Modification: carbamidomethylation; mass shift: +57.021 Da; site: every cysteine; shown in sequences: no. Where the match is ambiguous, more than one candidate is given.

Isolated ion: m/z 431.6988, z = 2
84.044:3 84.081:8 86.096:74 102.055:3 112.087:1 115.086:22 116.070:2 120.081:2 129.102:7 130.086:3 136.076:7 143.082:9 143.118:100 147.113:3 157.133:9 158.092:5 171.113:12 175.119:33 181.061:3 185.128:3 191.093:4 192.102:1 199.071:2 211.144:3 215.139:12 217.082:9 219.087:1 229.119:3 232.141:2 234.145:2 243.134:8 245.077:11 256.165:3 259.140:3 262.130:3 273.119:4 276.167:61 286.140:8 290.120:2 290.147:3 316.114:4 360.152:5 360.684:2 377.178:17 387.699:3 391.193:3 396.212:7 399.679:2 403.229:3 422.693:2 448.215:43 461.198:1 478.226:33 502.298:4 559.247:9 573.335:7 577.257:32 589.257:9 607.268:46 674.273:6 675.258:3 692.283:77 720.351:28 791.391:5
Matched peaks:
mz,ion
175.119,y1
290.147,y2
377.178,y3
448.215,y4
577.257,y5
692.283,y6
171.113,b2
286.140,b3
158.092,y1-17
273.119,y2-17
360.152,y3-17
559.247,y5-18
674.273,y6-18
675.258,y6-17
143.118,a2
422.693,precursor-18^2+
217.082,internal-DE-28
229.119,internal-LD
245.077,internal-DE
316.114,internal-DEA
84.044,imm(E-18)
86.096,imm(L/I)
102.055,imm(E)
112.087,imm(R-17)
Leading candidate: GLDEASDR [99%]
Chemical formula: C33H55N11O16
Mass error: +0.3 ppm
Explained intensity: 58%
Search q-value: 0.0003
Protein: Transmembrane protein (KIW84_076746, A0A9D4VZ21)
Neutral mass: 861.383 Da
Order taken from the database: G1-L2
Probably mixed in: AALESDTR (2+), giving b2 143.082, b3 256.165, y2 276.167, y3 391.193, y4 478.226, y5 607.268, y6 720.351, y7 791.391

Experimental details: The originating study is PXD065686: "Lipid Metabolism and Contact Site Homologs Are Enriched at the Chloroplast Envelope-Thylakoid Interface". The sample was sourced from Lathyrus oleraceus. The sample: material: chloroplast membrane fraction; extract: sucrose gradient membrane fraction, in-gel tryptic digest. Digestion was done with trypsin. Instrument: Orbitrap Eclipse.